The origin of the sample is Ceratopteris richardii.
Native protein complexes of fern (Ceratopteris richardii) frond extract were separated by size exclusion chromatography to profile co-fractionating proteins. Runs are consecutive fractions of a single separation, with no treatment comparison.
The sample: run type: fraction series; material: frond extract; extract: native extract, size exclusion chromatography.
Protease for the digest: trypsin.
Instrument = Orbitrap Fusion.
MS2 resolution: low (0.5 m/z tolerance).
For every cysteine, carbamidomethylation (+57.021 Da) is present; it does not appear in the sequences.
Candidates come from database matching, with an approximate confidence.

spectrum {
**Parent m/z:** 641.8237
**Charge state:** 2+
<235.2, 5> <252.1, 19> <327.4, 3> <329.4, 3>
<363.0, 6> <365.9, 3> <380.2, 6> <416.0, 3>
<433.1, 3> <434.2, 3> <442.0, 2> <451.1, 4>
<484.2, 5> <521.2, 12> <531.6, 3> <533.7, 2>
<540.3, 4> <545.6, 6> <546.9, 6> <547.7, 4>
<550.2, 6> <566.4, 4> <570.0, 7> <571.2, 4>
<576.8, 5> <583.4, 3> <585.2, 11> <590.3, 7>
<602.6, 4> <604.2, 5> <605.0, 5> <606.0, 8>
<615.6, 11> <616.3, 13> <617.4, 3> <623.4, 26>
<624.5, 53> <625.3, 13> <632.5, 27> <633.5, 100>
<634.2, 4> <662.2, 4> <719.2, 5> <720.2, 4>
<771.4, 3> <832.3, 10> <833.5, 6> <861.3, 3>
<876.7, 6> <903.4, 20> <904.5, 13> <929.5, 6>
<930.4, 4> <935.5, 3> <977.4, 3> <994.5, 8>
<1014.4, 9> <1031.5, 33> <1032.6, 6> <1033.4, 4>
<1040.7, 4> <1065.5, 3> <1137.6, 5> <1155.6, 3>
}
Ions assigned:
mz,ion
235.2,b2-NH3
252.1,b2
363.0,b3-NH3
380.2,b3
434.2,b4-NH3
451.1,b4
585.2,y11++
719.2,y7
832.3,y8
903.4,y9
904.5,y9 M+1
977.4,b9-NH3
994.5,b9
1014.4,y10-NH3
1031.5,y10
1032.6,y10 M+1
1065.5,b10
Proposed peptide: NHQALDSVEAAK
Est. probability: 99%
Lower-ranked matches: none
Modifications: none
Molecular formula: C53H87N17O20
Error: +1.2 ppm
Share of listed intensity explained: 28%
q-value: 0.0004
Precursor neutral mass: 1281.633 Da